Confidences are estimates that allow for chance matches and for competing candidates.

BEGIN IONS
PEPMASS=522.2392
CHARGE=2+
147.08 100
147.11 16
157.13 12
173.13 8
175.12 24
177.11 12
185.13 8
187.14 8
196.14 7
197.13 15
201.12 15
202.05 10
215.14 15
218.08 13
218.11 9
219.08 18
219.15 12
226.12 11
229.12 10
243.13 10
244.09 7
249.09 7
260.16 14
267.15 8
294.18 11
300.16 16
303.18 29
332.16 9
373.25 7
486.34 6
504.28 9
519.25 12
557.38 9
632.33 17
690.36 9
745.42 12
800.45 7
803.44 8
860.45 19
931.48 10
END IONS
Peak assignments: 147.08 (y1 +Q), 260.16 (y2 +L), 219.08 (b2 +AM[Oxidation]), 243.13 (y2-NH3)
Leading candidate: AM[Oxidation]TDTFTLQ
Estimated confidence: uncertain
Not ruled out: none in contention

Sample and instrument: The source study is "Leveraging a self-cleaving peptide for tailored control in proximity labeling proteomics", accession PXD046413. The sample is from Homo sapiens. Sample conditions: material: cells; extract: streptavidin pull-down of biotinylated proteins. Proteolysis was carried out with trypsin. The data come from Q Exactive HF. Charge deconvolution was applied to those fragments whose charge was readable.